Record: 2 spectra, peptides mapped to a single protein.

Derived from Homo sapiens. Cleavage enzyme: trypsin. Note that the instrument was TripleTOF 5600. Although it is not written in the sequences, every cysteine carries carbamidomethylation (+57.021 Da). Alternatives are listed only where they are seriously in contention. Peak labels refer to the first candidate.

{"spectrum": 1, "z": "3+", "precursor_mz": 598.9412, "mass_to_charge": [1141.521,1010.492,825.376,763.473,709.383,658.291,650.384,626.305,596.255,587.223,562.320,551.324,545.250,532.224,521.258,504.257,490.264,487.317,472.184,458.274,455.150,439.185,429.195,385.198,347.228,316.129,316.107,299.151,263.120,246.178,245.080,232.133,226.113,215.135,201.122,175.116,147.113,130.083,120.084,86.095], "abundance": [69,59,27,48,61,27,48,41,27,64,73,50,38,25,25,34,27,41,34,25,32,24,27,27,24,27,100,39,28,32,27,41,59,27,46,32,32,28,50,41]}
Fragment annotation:
immonium L/I: 86.095
immonium F: 120.084
y1: 147.113
y2: 246.178
y3: 347.228
b4: 429.195
int. PQMD: 472.184
y5: 562.320
y6: 709.383
y9: 1010.492
y10: 1141.521
Rank 1: AEDIPQMDDAFSQTVK 99%

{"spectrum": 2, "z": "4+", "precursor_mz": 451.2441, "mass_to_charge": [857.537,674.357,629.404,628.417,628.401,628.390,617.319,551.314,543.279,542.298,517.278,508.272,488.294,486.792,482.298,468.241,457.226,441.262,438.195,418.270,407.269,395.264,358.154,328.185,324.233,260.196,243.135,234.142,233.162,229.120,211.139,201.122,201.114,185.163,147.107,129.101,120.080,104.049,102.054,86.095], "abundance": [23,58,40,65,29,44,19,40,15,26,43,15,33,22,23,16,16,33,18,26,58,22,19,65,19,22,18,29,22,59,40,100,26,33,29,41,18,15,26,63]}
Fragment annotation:
immonium L/I: 86.095
immonium E: 102.054
y1-H2O: 129.101
a2: 201.122
b2: 229.120
y2: 234.142
b3: 328.185
int. PLLA: 395.264
y4: 418.270
int. PLLAS: 482.298
y9 2+: 486.792
y10-H2O 2+: 542.298
y10 2+: 551.314
y6: 628.401
y8: 857.537
Rank 1: DIVIEMEDTKPLLASK 99%

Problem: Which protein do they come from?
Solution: Myoferlin (MYOF, Q9NZM1).